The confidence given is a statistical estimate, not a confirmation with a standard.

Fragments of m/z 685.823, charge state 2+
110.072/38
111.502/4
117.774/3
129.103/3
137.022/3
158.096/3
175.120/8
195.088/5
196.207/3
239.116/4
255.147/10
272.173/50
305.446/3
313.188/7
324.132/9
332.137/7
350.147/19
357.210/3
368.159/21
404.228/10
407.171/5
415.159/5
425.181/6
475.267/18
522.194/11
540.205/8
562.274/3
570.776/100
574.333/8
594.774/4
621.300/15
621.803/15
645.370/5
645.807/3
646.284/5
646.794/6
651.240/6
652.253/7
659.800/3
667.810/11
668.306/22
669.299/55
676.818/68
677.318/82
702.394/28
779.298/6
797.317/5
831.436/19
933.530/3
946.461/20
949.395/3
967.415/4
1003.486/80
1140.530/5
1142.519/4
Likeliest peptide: ETHGDEGAVAGATR
How sure: confident, 99%
Calculated monoisotopic mass: 1369.6222 Da
Bond coverage: 11 of 13
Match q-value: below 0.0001
Measured neutral mass: 1369.631 Da
Order not shown by the fragments: G11-T13
Assignments: 175.12 [y1] | 404.23 [y4] | 475.27 [y5] | 574.33 [y6] | 645.37 [y7] | 702.39 [y8] | 831.44 [y9] | 946.46 [y10] | 1003.49 [y11] | 570.78 [y12^2] | 621.30 [y13^2] | 368.16 [b3] | 425.18 [b4] | 540.21 [b5] | 797.32 [b8] | 967.42 [b10] | 158.10 [y1-17] | 350.15 [b3-18] | 407.17 [b4-18] | 522.19 [b5-18] | 651.24 [b6-18] | 779.30 [b8-18] | 949.40 [b10-18] | 676.82 [prec-18^2] | 677.32 [prec-17^2] | 195.09 [internal-HG] | 239.12 [internal-TH] | 110.07 [imm(H)] | 621.80 [y13^2 13C]

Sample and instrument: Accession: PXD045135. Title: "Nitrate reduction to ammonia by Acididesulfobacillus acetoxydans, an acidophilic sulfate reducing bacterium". Sampled organism(s): Acididesulfobacillus acetoxydans. Experimental condition: strain: DSM 29876; material: cells; medium: anoxic basal medium with glycerol and yeast extract; time: mid-exponential phase; treatment: nitrate as electron acceptor (20 mM nitrate). Enzymatic digestion was performed using trypsin. Spectra were acquired by HCD fragmentation; the instrument was Orbitrap Exploris 480.